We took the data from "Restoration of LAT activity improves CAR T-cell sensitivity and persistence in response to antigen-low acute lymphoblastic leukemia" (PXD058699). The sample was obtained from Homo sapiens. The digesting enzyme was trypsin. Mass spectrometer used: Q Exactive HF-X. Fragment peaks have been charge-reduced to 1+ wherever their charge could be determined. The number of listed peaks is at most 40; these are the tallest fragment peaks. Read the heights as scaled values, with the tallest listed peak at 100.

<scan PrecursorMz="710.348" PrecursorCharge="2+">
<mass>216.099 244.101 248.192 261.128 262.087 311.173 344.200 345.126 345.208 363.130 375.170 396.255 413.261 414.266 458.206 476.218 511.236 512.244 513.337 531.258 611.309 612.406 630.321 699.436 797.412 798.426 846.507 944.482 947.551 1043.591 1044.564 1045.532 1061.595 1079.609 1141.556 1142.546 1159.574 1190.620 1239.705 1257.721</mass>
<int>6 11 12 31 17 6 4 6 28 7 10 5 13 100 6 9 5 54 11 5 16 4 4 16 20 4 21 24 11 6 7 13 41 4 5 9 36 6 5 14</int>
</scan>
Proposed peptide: IM[Oxidation]NTFSVVPS[Phospho]PK[Label:2H(4)] 99%
Modified residues: oxidation on M2, phosphorylation on S10 and a SILAC label on K12; Formula: C60H95[2H]4N14O21PS; Explained intensity: 81%; Backbone bonds with an ion: 7 of 11; Measured neutral mass: 1418.681 Da; Order taken from the database: I1-M2, S6-V7, P9-S10, P11-K12
What each peak is: y4-H3PO4 (414.266), y4 (512.244), y10-H3PO4 (1061.595), y10 (1159.574), b2 (261.128), y8 (944.482), y8-H3PO4 (846.507), y7 (797.412), internal M[Oxidation]N (262.087), y7-H3PO4 (699.436), y5 (611.309), y9 (1045.532), y2 (248.192), y5-H3PO4 (513.337), y9-H3PO4 (947.551), b3 (375.170), b4 (476.218), y10-NH3 (1142.546), internal M[Oxidation]NT (363.130), internal NT (216.099), b3-CH4SO (311.173), b4-H2O (458.206), internal M[Oxidation]NT-H2O (345.126), y10-H2O (1141.556), y6-H3PO4 (612.406), y7 13C (798.426)